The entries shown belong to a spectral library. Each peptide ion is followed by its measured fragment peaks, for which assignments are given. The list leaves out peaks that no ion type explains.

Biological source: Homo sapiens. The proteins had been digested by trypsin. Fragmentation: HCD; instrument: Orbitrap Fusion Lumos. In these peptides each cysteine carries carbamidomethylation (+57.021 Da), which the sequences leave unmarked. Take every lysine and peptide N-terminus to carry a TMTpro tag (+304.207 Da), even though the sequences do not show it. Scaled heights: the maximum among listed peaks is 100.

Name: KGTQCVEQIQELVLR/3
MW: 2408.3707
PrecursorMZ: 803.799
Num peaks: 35
175.119 31 y1
258.108 4 internal EQ
271.176 6 y2-NH3
288.203 10 y2
305.214 6 intact tag
369.263 7 b1 2+
387.271 6 y3
397.775 4 b2 2+
448.298 7 b3 2+
500.355 17 y4
512.326 13 b4 2+
592.341 21 b5 2+
629.398 4 y5
641.875 17 b6 2+
706.397 17 b7 2+
706.899 18 b7 2+ M+1
757.456 17 y6
770.426 29 b8 2+
798.128 17 precursor-NH3 3+
826.970 10 b9 2+
827.470 12 b9 2+ M+1
870.539 13 y7
955.519 14 b11 2+
956.020 21 b11 2+ M+1
998.598 20 y8
1012.060 4 b12 2+
1012.560 7 b12 2+ M+1
1109.623 4 y9-H2O
1127.634 100 y9
1226.709 13 y10
1386.738 9 y11
1387.742 11 y11 M+1
1514.798 6 y12
1672.867 11 y14
1673.869 19 y14 M+1
Probability correct: 0.99

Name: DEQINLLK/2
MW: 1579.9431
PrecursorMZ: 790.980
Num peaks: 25
305.214 17 intact tag
420.241 50 b1
451.320 100 y1
521.289 9 a2
549.284 32 b2
564.404 58 y2
649.347 14 a3
677.343 75 b3
677.489 29 y3
774.505 6 y4-NH3
781.974 16 precursor-H2O 2+
782.467 32 precursor-NH3 2+
876.474 9 a5
904.470 92 b5
904.615 30 y5
989.559 16 a6
1015.650 6 y6-NH3
1017.554 97 b6
1032.674 14 y6
1102.641 7 a7
1112.622 3 b7-H2O
1113.612 5 b7-NH3
1130.638 67 b7
1143.705 5 y7-H2O
1161.716 25 y7
Probability correct: 0.99

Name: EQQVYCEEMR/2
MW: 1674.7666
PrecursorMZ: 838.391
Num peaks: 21
136.076 18 imm(Y)
158.092 23 y1-NH3
175.119 70 y1
289.132 13 y2-NH3
305.213 21 intact tag
306.159 100 y2
406.261 14 a1
419.122 9 internal CEE
434.257 68 b1
435.201 44 y3
562.315 28 b2
662.380 14 a3
690.373 56 b3
724.274 25 y5
761.449 9 a4
789.444 59 b4
887.338 37 y6
888.341 40 y6 M+1
952.508 19 b5
986.406 23 y7
1225.502 13 y9-NH3
Probability correct: 0.99

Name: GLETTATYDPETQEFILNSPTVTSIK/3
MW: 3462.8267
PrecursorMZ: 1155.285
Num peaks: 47
199.107 6 internal PT
202.082 4 internal NS
213.086 4 internal DP
227.102 11 internal PE
230.113 7 internal TQ
258.108 8 internal QE
305.214 4 intact tag
310.139 12 internal PET-H2O
315.166 5 internal LNS
328.150 10 internal PET
342.129 5 internal DPE
359.155 11 internal ETQ
380.144 4 internal TYD
405.176 4 internal QEF
451.320 50 y1
456.208 11 internal PETQ
475.320 6 b2
506.224 3 internal TQEF
525.329 3 y7 2+
564.404 17 y2
585.251 19 internal PETQE
604.363 12 b3
651.436 35 y3
705.410 11 b4
732.319 7 internal PETQEF
752.483 43 y4
788.447 4 b5-H2O
806.458 13 b5
851.552 10 y5
877.495 25 b6
952.600 5 y6
960.532 8 b7-H2O
978.542 23 b7
1031.642 4 y7-H2O
1049.652 50 y7
1123.595 15 b8-H2O
1136.684 19 y8
1141.605 17 b8
1233.707 7 y9-NH3
1238.623 5 b9-H2O
1250.727 18 y9
1256.633 100 b9
1346.793 4 y10-NH3
1363.811 10 y10
1364.815 11 y10 M+1
1482.727 8 b11
1483.731 10 b11 M+1
Probability correct: 0.99